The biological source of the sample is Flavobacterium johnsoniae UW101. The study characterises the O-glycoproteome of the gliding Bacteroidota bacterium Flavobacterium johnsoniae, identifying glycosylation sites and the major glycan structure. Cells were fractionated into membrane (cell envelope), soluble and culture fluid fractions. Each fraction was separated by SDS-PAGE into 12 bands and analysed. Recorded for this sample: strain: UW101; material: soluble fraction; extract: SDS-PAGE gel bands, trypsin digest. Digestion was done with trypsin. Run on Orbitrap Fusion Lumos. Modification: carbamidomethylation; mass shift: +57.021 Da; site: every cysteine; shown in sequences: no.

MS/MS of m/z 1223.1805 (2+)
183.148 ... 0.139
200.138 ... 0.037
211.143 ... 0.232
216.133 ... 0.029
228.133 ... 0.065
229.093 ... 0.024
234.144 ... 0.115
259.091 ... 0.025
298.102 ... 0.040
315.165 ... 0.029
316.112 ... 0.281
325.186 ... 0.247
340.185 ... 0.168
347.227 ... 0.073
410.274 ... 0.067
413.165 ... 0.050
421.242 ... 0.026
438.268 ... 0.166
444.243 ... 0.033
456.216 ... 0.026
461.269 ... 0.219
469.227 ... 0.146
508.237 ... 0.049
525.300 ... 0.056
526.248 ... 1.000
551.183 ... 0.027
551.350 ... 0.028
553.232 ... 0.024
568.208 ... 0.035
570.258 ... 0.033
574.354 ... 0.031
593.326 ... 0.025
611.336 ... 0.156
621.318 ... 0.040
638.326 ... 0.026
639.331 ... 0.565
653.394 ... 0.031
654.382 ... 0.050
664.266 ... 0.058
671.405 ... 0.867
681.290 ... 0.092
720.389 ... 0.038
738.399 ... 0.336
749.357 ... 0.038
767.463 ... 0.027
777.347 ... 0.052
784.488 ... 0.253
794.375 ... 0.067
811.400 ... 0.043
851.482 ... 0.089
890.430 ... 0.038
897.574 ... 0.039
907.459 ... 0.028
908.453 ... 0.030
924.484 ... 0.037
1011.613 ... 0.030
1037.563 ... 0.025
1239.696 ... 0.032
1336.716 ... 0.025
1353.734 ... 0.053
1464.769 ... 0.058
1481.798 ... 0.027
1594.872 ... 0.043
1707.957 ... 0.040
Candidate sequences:
* (+26.02)-IAEEGIVLLQNNNNILPINLSK [0.90]
PTMs: an acetaldehyde adduct on the N-terminus; Calculated mass: 2444.3639 Da; Mass error: -7.1 ppm; Bond coverage: 18 of 21; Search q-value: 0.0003; Protein: Candidate beta-glycosidase Glycoside hydrolase family 3 (Fjoh_3389, A5FEH0); Protein's organism: Flavobacterium johnsoniae
Annotated peaks:
a2: 183.148
internal NI-CO: 200.138
b2: 211.143
y2-H2O: 216.133
internal NI: 228.133
internal NN: 229.093
y2: 234.144
internal EE: 259.091
internal EEG-H2O: 298.102
internal NLS: 315.165
internal EEG: 316.112
internal PIN: 325.186
b3: 340.185
y3: 347.227
internal NILP: 438.268
y4-NH3: 444.243
internal NNNI: 456.216
y4: 461.269
b4: 469.227
b5-H2O: 508.237
internal PINLS: 525.300
b5: 526.248
y5: 574.354
a6: 611.336
b6-H2O: 621.318
b6: 639.331
y6-H2O: 653.394
y6-NH3: 654.382
y6: 671.405
b7-H2O: 720.389
b7: 738.399
y7-NH3: 767.463
y7: 784.488
b8: 851.482
y8: 897.574
y9: 1011.613
y11: 1239.696
y12-NH3: 1336.716
y12: 1353.734
y13-NH3: 1464.769
y13: 1481.798
y14: 1594.872
y15: 1707.957